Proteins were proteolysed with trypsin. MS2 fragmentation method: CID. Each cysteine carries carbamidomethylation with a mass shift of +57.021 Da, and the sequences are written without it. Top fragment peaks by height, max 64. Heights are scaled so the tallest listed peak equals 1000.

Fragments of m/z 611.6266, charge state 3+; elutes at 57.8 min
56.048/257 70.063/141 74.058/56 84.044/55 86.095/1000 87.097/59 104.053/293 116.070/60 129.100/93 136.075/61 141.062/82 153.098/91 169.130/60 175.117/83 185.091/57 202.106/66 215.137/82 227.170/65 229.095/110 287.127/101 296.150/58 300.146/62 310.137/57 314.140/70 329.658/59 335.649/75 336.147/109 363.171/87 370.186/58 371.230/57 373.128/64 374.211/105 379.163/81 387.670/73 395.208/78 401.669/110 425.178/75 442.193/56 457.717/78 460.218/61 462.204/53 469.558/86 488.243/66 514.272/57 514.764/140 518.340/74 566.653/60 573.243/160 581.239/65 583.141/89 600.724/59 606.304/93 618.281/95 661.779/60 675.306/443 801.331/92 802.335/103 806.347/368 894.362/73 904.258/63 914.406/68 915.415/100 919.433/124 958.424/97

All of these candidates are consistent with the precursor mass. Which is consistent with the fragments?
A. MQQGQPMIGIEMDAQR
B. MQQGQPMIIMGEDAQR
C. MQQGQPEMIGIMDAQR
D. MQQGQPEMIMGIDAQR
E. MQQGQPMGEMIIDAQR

MQQGQPMIIMGEDAQR, listed as B. Matched fragment ions of the b and y series: 7 for A, 10 for B, 3 for C, 3 for D and 5 for E.

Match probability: 0.90
Peak identities: {"imm(L/I)": 86.10, "y6": 675.31, "y7": 806.35, "imm(M)": 104.05, "b5": 573.24, "imm(P)": 70.06, "y8": 919.43, "y3": 374.21, "y5": 618.28, "b7": 801.33, "y1": 175.12, "b8": 914.41, "y8^2": 460.22, "imm(L/I)+i": 87.10, "imm(E-H2O)": 84.04}